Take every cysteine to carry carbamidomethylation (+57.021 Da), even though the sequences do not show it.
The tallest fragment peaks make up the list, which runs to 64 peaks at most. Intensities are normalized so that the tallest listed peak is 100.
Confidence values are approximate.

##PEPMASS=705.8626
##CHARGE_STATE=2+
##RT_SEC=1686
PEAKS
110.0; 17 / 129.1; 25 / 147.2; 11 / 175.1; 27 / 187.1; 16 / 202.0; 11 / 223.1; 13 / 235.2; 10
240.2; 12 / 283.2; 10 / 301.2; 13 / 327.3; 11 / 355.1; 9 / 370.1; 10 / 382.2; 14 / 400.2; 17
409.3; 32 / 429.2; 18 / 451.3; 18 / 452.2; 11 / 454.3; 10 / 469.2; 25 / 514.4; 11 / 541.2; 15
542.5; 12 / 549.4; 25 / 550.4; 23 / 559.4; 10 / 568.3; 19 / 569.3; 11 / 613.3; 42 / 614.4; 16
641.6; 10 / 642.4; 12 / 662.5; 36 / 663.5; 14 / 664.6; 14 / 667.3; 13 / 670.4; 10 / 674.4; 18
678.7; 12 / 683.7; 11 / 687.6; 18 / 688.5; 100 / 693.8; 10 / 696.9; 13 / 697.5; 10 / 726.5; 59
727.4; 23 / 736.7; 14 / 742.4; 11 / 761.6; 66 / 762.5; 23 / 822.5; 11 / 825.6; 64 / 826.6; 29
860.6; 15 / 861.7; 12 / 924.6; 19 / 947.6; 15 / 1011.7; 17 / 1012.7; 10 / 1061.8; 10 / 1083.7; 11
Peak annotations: y1+ at 175.1 | y3+ at 409.3 | y5+ at 613.3 | y6+ at 726.5 | y7+ at 825.6 | y8+ at 924.6 | y9+ at 1011.7 | y12++ at 641.6 | b2+ at 187.1 | b4+ at 400.2 | b4-H2O+ at 382.2 | b5-H2O+ at 469.2 | b6-H2O+ at 568.3 | b7-H2O+ at 667.3 | p-H2O++ at 696.9 | imm. H at 110.0 | y5+ isotope at 614.4 | y6+ isotope at 727.4 | y7+ isotope at 826.6 | y9+ isotope at 1012.7
Best candidate: EGVNSVVIGM[+15.9949]PHR
Estimated confidence: almost certain, 98%
PTMs: oxidation on M10; Precursor mass error: +1.5 ppm; Stretches of unproven order: V3-N4, G9-M10, P11-H12

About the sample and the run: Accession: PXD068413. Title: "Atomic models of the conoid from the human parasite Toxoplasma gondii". Biological source: Toxoplasma gondii. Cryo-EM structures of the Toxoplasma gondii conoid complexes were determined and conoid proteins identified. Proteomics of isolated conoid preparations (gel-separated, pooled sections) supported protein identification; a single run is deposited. Peptides were produced with trypsin as the protease. Instrument for these spectra: Orbitrap Eclipse. Low-resolution MS/MS; allow 0.5 m/z on fragment masses.